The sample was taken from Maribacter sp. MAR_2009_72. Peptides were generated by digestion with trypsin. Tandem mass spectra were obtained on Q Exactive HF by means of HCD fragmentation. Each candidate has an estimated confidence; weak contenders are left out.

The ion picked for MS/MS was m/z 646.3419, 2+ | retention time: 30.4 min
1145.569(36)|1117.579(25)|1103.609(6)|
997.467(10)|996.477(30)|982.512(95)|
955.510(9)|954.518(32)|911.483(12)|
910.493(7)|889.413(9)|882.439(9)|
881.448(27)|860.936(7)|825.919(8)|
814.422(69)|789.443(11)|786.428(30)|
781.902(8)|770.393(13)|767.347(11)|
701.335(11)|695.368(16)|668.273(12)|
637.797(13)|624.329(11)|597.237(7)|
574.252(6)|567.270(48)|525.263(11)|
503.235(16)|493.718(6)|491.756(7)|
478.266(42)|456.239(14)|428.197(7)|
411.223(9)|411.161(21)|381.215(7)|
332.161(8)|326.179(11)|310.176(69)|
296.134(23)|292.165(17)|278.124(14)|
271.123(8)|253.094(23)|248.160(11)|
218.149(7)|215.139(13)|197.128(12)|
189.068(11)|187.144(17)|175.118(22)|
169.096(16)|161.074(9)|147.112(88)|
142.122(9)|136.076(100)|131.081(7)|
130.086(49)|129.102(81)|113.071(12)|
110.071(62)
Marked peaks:
129.102 y1-H2O+
130.086 y1-NH3+
136.076 imm(Y)
147.112 y1+
161.074 a2+
169.096 internal-PA
187.144 internal-TL-CO
189.068 b2+
197.128 internal-TL-H2O
215.139 internal-TL
292.165 y2-H2O+
310.176 y2+
332.161 internal-PAY
381.215 y3+
456.239 b9++
478.266 y4+
491.756 b10++
503.235 b5+
701.335 b7+
786.428 a8+
789.443 y7+
814.422 b8+
911.483 b9+
954.518 a10+
982.512 b10+
1103.609 y10+
1117.579 a11+
1145.569 b11+
Peptide call: GMASRPTLPAYK
How sure: near certain
Modifications: none | Theoretical neutral mass: 1290.6754 Da | Cleavages seen: 7 of 11 | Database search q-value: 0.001 | Neutral mass: 1290.669 Da